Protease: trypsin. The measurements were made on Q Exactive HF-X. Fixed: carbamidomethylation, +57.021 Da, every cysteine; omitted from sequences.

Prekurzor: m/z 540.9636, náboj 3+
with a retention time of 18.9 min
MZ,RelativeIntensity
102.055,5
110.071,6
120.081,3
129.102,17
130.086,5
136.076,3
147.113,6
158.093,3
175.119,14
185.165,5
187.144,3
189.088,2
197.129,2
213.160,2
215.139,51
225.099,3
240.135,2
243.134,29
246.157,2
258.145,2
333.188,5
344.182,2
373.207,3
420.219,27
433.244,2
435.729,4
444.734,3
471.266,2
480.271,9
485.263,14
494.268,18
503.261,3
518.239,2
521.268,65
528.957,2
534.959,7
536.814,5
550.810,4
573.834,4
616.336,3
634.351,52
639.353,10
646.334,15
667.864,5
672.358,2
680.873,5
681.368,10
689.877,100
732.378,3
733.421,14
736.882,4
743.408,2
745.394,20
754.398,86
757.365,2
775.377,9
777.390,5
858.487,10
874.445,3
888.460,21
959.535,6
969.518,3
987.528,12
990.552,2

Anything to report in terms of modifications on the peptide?
No, there is none to report.

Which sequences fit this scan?
IETMREKVLTSSAR
Chance of being right: 0.99

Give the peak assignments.
y12^2 = 689.88 | y13^2 = 754.40 | y5 = 521.27 | y6 = 634.35 | a2 = 215.14 | b2 = 243.13 | y4 = 420.22 | b7 = 888.46 | y13-18^2 = 745.39 | b8^2 = 494.27 | b8-18^2 = 485.26 | y7 = 733.42 | y1 = 175.12 | b8 = 987.53 | y12-17^2 = 681.37 | y11^2 = 639.35 | prec-18^3 = 534.96 | a8 = 959.54 | y3 = 333.19 | y12-18^2 = 680.87 | VL-28 internal = 185.17 | imm. E = 102.06 | b9^2 = 550.81 | y10^2 = 573.83 | b7-18^2 = 435.73 | b7^2 = 444.73 | y5-18 = 503.26 | y6-18 = 616.34 | y1-17 = 158.09 | b8-18 = 969.52 | y9 = 990.55 | EK internal = 258.15 | TS internal = 189.09 | VL internal = 213.16 | b3 = 344.18 | ETMR internal = 518.24 | y2 = 246.16 | EK-18 internal = 240.14

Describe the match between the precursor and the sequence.
Error +1.5 ppm vs. calculated m/z 540.9628.

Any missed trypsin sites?
Number missed: 2, directly after R5 and K7.